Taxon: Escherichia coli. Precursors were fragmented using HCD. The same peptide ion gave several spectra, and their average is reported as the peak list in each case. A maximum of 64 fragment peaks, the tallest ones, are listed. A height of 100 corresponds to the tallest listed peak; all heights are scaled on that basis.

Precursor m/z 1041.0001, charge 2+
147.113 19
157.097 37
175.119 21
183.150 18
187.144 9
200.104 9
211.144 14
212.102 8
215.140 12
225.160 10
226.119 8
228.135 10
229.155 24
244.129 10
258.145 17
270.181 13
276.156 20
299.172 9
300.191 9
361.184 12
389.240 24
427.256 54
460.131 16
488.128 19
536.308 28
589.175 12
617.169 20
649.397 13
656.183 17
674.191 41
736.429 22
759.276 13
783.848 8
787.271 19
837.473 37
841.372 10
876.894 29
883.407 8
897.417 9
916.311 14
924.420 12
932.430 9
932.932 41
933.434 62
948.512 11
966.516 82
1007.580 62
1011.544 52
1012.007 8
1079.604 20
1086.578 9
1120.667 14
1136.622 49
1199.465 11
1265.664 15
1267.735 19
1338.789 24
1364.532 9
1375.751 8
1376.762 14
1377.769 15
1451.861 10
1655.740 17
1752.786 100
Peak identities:
147.113  y1
157.097  b2
258.145  y2-H2O
270.181  b3
276.156  y2
389.240  y3
536.308  y4
649.397  y5
736.429  y6
837.473  y7
897.417  y16-H2O++
948.512  y8-H2O
966.516  y8
1079.604  y9
1136.622  y10
1265.664  y11
Candidate: GVLPCADC(+57.02)EGIETSLFLEK
ID confidence: almost certain
Modified residues: carbamidomethylation on C8
Theoretical neutral mass: 2079.9857 Da
Taxon: Escherichia coli
Order taken from the database: G1-V2, P4-C8